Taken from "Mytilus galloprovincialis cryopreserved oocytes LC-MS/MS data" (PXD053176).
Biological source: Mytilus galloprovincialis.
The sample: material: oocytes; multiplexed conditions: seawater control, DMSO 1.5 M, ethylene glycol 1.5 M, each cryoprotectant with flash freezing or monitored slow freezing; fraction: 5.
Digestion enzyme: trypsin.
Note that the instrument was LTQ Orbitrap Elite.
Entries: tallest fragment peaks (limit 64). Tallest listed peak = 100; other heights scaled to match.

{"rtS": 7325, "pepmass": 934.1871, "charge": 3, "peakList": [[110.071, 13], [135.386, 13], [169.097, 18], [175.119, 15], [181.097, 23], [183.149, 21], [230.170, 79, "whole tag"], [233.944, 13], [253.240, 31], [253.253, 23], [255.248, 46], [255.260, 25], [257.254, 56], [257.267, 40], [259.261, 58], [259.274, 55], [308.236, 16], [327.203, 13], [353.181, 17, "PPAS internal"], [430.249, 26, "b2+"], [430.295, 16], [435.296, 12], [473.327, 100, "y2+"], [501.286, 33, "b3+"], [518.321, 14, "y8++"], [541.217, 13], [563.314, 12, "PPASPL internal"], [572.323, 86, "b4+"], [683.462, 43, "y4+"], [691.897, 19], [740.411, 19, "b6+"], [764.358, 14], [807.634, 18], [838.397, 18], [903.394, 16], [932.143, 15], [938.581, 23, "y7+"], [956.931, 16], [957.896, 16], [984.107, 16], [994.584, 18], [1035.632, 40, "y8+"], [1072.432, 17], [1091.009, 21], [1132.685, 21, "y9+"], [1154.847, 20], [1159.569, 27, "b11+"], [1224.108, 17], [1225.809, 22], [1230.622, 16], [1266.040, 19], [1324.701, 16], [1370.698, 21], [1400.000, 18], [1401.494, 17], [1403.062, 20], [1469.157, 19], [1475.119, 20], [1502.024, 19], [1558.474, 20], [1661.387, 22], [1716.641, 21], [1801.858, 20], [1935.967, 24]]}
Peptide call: (tmt)-AEAAPASSTSGPIPTTPPPASPLPK(tmt), highly likely
Chemical formula: C120[13C]8H208N28[15N]2O39
Monoisotopic mass: 2799.5424 Da
Explained intensity: 34%
Bonds covered: 10 of 24
From protein: Dihydrolipoyllysine-residue succinyltransferase component of 2-oxoglutarate dehydrogenase complex, mitochondrial (MGAL_10B054022, A0A8B6D685)
Residues the ladder does not order: A1-E2, P5-A6, S7-G11, P12-T16, P19-S21, P22-L23, P24-K25